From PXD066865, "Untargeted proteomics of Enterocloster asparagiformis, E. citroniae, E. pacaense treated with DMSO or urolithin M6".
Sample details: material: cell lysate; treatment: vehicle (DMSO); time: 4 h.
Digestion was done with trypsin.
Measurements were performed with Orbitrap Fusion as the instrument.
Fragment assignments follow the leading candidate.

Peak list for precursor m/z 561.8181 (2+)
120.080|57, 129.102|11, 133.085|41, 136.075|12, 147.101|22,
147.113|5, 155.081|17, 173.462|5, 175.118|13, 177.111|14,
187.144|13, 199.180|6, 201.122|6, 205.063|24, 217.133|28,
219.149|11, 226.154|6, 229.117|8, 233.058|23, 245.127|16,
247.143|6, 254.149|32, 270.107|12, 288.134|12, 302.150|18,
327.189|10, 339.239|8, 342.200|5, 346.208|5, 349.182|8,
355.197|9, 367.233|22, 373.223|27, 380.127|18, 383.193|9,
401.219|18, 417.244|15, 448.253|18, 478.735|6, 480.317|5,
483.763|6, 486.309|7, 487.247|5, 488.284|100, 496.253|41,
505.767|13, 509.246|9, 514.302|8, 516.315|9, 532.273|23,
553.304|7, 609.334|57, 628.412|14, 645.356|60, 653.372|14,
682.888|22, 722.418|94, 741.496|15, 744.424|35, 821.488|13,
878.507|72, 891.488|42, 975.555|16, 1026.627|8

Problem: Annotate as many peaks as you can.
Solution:
| m/z | ion |
|---|---|
| 175.118 | y1 |
| 349.182 | y3 |
| 496.253 | y4 |
| 609.334 | y5 |
| 722.418 | y6 |
| 821.488 | y7 |
| 878.507 | y8 |
| 975.555 | y9 |
| 488.284 | y9^2+ |
| 245.127 | b2 |
| 302.150 | b3 |
| 401.219 | b4 |
| 514.302 | b5 |
| 217.133 | a2 |
| 373.223 | a4 |
| 486.309 | a5 |
| 553.304 | parent-NH3^2+ |
| 155.081 | internal-PG |
| 254.149 | internal-PGV |
| 367.233 | internal-PGVL |
| 480.317 | internal-PGVLI |
| 120.080 | Imm-F |

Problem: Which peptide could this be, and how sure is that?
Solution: {"FPGVLIFSSR": "99%"}

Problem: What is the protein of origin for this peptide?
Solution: ABC transporter, ATP-binding protein (CLOSTASPAR_06485, C0DB30, [Clostridium] asparagiforme), residues 514 to 523.